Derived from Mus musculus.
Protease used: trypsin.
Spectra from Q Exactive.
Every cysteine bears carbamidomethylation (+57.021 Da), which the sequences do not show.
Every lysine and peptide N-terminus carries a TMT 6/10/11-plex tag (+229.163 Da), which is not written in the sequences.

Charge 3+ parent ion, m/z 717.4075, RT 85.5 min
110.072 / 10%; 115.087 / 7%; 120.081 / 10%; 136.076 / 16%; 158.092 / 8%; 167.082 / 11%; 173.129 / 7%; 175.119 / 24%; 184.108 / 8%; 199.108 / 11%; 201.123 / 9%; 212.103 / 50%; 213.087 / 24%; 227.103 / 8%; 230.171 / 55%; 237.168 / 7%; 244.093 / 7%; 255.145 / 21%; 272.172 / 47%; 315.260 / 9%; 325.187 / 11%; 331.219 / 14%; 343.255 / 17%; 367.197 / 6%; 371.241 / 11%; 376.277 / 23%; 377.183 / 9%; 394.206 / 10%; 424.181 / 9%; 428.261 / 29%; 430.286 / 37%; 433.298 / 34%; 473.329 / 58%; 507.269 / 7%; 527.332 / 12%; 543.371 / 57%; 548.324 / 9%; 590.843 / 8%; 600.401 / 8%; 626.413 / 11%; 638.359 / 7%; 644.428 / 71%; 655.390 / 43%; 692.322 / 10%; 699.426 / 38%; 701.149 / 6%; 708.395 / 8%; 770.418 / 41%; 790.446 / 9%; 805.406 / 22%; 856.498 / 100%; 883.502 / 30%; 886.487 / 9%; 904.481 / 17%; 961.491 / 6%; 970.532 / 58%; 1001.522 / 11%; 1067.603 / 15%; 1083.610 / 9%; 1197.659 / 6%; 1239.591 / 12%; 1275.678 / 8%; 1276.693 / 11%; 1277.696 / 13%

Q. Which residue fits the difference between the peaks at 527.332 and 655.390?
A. The difference is 128.058, which corresponds to glutamine (Q), residue mass 128.059.

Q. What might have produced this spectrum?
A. TVITPDPNLSIDQVGVPR, secure, 99%

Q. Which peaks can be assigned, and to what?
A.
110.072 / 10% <?>; 115.087 / 7% <?>; 120.081 / 10% <?>; 136.076 / 16% <?>; 158.092 / 8% <y1-NH3>; 167.082 / 11% <?>; 173.129 / 7% <LS-CO internal>; 175.119 / 24% <y1>; 184.108 / 8% <PN-CO internal>; 199.108 / 11% <TP internal>; 201.123 / 9% <LS internal>; 212.103 / 50% <PN internal>; 213.087 / 24% <PD internal>; 227.103 / 8% <?>; 230.171 / 55% <cleaved tag>; 237.168 / 7% <?>; 244.093 / 7% <DQ internal>; 255.145 / 21% <y2-NH3>; 272.172 / 47% <y2>; 315.260 / 9% <?>; 325.187 / 11% <PNL internal>; 331.219 / 14% <b1>; 343.255 / 17% <?>; 367.197 / 6% <?>; 371.241 / 11% <y3>; 376.277 / 23% <?>; 377.183 / 9% <?>; 394.206 / 10% <?>; 424.181 / 9% <PDPN internal>; 428.261 / 29% <y4>; 430.286 / 37% <b2>; 433.298 / 34% <?>; 473.329 / 58% <?>; 507.269 / 7% <?>; 527.332 / 12% <y5>; 543.371 / 57% <b3>; 548.324 / 9% <?>; 590.843 / 8% <?>; 600.401 / 8% <?>; 626.413 / 11% <b4-H2O>; 638.359 / 7% <y6-NH3>; 644.428 / 71% <?>; 655.390 / 43% <y6>; 692.322 / 10% <?>; 699.426 / 38% <?>; 701.149 / 6% <?>; 708.395 / 8% <?>; 770.418 / 41% <y7>; 790.446 / 9% <?>; 805.406 / 22% <?>; 856.498 / 100% <b6>; 883.502 / 30% <y8>; 886.487 / 9% <?>; 904.481 / 17% <?>; 961.491 / 6% <?>; 970.532 / 58% <y9>; 1001.522 / 11% <?>; 1067.603 / 15% <b8>; 1083.610 / 9% <y10>; 1197.659 / 6% <y11>; 1239.591 / 12% <?>; 1275.678 / 8% <?>; 1276.693 / 11% <y12-H2O>; 1277.696 / 13% <y12-NH3>